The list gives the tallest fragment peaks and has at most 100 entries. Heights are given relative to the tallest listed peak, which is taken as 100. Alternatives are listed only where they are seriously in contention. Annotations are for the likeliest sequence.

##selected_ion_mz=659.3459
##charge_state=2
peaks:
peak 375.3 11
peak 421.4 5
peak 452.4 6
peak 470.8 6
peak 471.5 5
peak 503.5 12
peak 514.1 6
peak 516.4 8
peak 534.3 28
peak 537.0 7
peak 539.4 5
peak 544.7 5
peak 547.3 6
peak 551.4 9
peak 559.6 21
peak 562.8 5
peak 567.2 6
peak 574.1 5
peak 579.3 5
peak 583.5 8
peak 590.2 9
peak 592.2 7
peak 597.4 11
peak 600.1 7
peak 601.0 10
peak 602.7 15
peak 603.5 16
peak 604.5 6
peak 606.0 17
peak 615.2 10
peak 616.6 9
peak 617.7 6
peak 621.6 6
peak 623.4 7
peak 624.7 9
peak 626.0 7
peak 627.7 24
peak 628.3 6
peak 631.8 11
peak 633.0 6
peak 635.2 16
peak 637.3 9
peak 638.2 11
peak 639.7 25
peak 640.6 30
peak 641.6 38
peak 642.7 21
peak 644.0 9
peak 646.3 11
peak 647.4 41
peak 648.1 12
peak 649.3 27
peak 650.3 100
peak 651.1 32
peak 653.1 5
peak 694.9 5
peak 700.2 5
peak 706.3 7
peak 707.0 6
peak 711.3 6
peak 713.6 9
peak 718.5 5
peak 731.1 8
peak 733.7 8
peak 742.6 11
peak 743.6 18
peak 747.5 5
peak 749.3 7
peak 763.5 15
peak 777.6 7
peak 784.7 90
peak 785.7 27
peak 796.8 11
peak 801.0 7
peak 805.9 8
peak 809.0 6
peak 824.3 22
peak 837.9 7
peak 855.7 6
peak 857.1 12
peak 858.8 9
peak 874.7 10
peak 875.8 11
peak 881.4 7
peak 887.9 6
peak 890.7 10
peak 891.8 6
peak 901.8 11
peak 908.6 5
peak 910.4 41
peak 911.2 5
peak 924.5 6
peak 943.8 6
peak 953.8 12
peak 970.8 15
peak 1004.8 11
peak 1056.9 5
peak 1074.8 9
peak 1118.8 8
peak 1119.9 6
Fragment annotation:
375.3 → y3
503.5 → y4
516.4 → b5-H2O
534.3 → b5
559.6 → y10++
616.6 → y5
650.3 → prec-H2O++
784.7 → y7
785.7 → y7 isotope
855.7 → y8
943.8 → b9
970.8 → y9
1056.9 → b10
Putative peptide: ISM(+15.99)DAPALQISR
Confidence: high
Elemental formula: C55H96N16O19S; Monoisotopic mass: 1316.6758 Da; Error: +1.1 ppm; Matched intensity: 26%; Bonds covered: 8 of 11; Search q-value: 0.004; Measured neutral mass: 1316.677 Da; Order not fixed by the main ion series: I1-S2, P6-A7, S11-R12

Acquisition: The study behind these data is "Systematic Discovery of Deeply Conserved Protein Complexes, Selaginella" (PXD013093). The sample comes from Selaginella moellendorffii. The sample: run type: fraction series; material: green tissue; extract: native protein extract, size exclusion chromatography; fraction: SEC fraction 03. Cleavage enzyme: trypsin. The peptides were measured on Orbitrap Fusion Lumos. Fragment tolerance: 0.5 m/z.